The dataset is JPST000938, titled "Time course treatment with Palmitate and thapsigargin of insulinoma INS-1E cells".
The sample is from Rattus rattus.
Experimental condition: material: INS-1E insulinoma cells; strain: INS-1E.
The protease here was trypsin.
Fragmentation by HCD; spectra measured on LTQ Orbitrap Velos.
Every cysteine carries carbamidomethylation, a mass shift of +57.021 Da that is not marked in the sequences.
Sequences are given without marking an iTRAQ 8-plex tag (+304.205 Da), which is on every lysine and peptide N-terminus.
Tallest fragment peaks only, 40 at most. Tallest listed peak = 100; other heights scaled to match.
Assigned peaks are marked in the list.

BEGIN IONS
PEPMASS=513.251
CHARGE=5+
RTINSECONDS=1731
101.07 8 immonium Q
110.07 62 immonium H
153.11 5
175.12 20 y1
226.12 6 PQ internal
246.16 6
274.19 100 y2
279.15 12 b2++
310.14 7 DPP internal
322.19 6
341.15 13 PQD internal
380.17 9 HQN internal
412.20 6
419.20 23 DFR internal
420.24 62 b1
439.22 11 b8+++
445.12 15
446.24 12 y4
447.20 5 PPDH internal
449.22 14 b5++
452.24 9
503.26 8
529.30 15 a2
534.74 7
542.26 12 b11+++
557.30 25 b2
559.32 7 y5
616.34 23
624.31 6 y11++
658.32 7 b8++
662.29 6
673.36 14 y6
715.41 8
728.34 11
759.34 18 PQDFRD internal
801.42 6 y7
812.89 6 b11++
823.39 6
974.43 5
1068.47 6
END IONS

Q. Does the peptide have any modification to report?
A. No, none to report.

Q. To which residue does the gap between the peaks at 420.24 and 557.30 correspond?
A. The step is 137.06; histidine (H) has residue mass 137.06 and matches it.

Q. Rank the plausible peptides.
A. {"DHPQDFRDPPDHQNLGDVR": "confident, 99%"}

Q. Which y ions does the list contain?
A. y1, y2, y4, y5, y6, y7 and y11.